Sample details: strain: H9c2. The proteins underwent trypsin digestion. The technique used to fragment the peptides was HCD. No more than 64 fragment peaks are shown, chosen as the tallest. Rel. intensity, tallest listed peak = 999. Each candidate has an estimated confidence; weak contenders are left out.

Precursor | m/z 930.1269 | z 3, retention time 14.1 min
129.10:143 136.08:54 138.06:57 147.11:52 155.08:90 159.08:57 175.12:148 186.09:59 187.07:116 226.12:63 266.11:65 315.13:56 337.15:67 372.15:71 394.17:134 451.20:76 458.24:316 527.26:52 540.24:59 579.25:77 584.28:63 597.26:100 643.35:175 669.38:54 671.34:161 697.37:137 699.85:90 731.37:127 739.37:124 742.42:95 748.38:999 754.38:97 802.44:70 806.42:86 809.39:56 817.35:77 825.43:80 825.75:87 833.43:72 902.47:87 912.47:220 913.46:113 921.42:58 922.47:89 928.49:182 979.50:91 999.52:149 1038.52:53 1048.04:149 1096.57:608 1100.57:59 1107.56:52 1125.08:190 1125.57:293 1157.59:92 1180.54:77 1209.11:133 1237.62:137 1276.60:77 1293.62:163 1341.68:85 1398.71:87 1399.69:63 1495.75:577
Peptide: GEQGPAGPPGFQGLPGPSGTAGEVGKPGER (very strong, 99%)
Modifications: none | Elemental formula: C120H186N36O41 | Precursor mass error: +0.4 ppm | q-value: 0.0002
Peak assignments:
* 748.38 = y16²⁺
* 1096.57 = y23²⁺
* 1495.75 = y16
* 458.24 = y4
* 1125.57 = y24²⁺ iso1
* 1125.08 = y24²⁺
* 928.49 = y9
* 643.35 = y6
* 1293.62 = b14
* 671.34 = y14²⁺
* 1048.04 = y22²⁺
* 999.52 = y10
* 175.12 = y1
* 1237.62 = y27²⁺
* 1209.11 = y26²⁺
* 739.37 = y16-H2O²⁺
* 187.07 = b2
* 597.26 = b7
* 742.42 = y7
* 1157.59 = y12
* 155.08 = internal GP
* 699.85 = y15²⁺
* 1398.71 = y15
* 1341.68 = y14
* 1180.54 = b13
* 1276.60 = b14-NH3
* 579.25 = b7-H2O
* 451.20 = b5-H2O
* 833.43 = y18²⁺
* 372.15 = b4
* 226.12 = internal GPA
* 584.28 = internal PPGFQG
* 186.09 = internal QG
* 1100.57 = y11
* 540.24 = b6
* 159.08 = a2
* 315.13 = b3
* 527.26 = internal PPGFQ